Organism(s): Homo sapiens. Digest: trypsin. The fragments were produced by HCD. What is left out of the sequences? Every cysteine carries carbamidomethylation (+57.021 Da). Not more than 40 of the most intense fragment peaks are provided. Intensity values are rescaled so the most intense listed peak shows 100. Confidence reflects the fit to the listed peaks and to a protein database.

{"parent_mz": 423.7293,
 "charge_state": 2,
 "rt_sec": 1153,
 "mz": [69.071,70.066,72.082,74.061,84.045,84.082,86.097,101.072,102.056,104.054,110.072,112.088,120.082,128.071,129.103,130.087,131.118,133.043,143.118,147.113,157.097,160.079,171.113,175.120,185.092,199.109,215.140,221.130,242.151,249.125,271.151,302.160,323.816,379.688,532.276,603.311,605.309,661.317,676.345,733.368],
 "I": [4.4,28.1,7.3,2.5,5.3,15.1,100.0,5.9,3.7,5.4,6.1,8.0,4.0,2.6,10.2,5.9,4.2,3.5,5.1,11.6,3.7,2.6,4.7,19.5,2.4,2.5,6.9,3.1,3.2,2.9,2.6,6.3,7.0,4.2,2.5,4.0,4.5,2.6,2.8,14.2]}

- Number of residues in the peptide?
  Its length is 7 residues.

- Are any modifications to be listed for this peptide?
  None to report.

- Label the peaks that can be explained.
  - imm Q-NH3, 84.045
- imm K-NH3, 84.082
- imm L/I, 86.097
- imm Q, 101.072
- y1-H2O, 129.103
- y1-NH3, 130.087
- imm C(cam), 133.043
- a2, 143.118
- y1, 147.113
- b2, 171.113
- int(QL), 242.151
- y5, 676.345
- y6, 733.368

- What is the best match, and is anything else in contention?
  - IGCQQLK (95%)